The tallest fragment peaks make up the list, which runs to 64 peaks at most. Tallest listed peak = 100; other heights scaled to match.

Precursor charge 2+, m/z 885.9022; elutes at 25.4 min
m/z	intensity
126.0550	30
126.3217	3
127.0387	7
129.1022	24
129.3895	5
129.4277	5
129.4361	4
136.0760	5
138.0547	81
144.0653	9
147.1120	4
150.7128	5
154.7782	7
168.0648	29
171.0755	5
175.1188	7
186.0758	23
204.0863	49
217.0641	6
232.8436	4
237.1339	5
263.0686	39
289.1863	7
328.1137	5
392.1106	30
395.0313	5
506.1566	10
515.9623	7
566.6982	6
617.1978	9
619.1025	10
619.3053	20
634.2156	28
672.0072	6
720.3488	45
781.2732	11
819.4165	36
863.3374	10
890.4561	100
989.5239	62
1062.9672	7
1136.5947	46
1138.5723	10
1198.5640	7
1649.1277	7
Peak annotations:
129.1022  y1-H2O
147.1120  y1
263.0686  b2
289.1863  y3
328.1137  b3-CH4SO
392.1106  b3
506.1566  b4
619.3053  y6
720.3488  y7
819.4165  y8
890.4561  y9
989.5239  y10
1136.5947  y11
Leading candidate: M[+15.9949]DENEFVAVTS[+27.9949]TNAAK
Match confidence: tentative, 60%
Runners-up: M[+15.9949]DENEFVAVTST[+27.9949]NAAK, doubtful, 25%
The fragments leave the site open.
Source protein: Dihydropyrimidinase-related protein 4 (DPYSL4, O14531)
Residues: 375-390

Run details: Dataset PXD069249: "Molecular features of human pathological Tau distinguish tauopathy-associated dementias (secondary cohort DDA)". Taxon: Homo sapiens. Conditions of this sample: material: brain tissue, Brodmann area 39; extract: sarkosyl-insoluble fraction; clinical group: progressive supranuclear palsy. The digest was prepared with trypsin. Precursors were fragmented using HCD; instrument: Q Exactive HF.